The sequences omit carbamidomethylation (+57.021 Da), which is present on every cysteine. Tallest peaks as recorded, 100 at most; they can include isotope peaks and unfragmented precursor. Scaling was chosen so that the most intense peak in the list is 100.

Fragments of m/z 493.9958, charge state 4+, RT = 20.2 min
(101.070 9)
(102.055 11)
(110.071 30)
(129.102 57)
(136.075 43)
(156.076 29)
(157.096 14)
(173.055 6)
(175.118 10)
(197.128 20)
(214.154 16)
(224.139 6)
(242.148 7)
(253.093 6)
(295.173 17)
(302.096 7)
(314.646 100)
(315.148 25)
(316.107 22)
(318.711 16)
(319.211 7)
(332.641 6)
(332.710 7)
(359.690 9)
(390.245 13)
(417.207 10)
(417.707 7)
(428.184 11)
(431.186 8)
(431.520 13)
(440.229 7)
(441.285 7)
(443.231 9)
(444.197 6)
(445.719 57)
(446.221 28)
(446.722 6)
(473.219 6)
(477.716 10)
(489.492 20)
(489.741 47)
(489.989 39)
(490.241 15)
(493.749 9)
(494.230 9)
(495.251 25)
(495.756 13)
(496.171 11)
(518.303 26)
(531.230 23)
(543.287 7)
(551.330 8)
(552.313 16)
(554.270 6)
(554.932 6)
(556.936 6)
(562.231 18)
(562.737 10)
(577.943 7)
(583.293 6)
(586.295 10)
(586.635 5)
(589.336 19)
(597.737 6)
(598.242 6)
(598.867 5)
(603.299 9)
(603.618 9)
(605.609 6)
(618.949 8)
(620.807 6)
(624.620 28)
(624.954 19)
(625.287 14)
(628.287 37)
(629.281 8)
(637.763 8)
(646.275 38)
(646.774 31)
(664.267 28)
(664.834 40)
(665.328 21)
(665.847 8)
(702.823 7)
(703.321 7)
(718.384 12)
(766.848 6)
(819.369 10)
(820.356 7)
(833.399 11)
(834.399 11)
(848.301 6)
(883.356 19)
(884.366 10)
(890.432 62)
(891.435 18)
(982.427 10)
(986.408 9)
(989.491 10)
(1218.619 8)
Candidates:
1. QLAKQLPAHDQDPSKCH (confidence 0.99)
Modifications: only the fixed ones; Precursor error: -2.2 ppm; Backbone bonds with an ion: 13 of 16; Protein: Testin (TES, Q9UGI8); Protein's organism: Homo sapiens; Measured neutral mass: 1971.954 Da
Matched peaks: 314.646 y5^2, 489.741 prec-NH3^4, 664.834 b12-NH3^2, 489.989 prec-NH3^4 13C, 646.275 y11^2, 628.287 y5, 646.774 y11^2 13C, 110.071 Imm-H, 156.076 y1, 664.267 internal-PAHDQD, 315.148 y5^2 13C, 531.230 y4, 316.107 y2, 489.492 prec-H2O^4, 562.231 y9^2, 295.173 b3-H2O, 214.154 a2, 552.313 b5-NH3, 490.241 prec-NH3^4 13C2, 390.245 b7^2, 562.737 y9^2 13C, 101.070 a1, 986.408 y8, 431.186 y11^3, 637.763 y11-NH3^2, 551.330 b5-H2O, 577.943 y15^3, 441.285 b4, 543.287 b10-NH3^2, 242.148 b2, 332.710 b6-H2O^2, 703.321 y12^2 13C, 702.823 y12^2, 444.197 y3, 473.219 internal-PSKC, 554.270 y14^3, 224.139 b2-H2O, 253.093 internal-HD, 766.848 y13^2

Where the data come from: The sample was sourced from Homo sapiens. MS2 fragmentation method: HCD.